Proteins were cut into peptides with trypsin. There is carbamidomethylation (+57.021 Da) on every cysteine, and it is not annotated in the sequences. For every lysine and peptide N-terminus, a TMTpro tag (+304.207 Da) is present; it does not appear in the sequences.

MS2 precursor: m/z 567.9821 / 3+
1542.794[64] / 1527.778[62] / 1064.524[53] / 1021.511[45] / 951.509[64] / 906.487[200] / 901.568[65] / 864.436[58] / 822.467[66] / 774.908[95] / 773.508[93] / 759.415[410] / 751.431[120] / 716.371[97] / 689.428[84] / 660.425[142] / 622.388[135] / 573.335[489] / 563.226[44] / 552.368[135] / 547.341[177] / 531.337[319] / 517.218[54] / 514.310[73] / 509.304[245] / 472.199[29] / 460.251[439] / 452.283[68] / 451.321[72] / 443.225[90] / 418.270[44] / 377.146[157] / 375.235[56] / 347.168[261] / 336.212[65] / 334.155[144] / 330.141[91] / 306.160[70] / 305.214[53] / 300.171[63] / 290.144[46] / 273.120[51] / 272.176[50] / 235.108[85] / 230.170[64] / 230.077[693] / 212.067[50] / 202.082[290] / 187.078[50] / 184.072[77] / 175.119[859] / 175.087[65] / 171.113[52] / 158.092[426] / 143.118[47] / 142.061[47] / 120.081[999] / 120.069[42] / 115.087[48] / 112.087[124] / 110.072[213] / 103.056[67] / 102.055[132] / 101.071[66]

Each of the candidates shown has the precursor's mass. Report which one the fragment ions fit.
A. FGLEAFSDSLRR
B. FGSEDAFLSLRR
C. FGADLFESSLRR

Result: A, FGLEAFSDSLRR.

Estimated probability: 98%
Fragment annotation:
102.055,immonium E
112.087,immonium R-NH3
120.081,immonium F
158.092,y1-NH3+
175.119,y1+
305.214,tag ion
452.283,b1+
509.304,b2+
514.310,y4-NH3+
531.337,y4+
622.388,b3+
716.371,y6-NH3+
751.431,b4+
822.467,b5+
951.509,y8+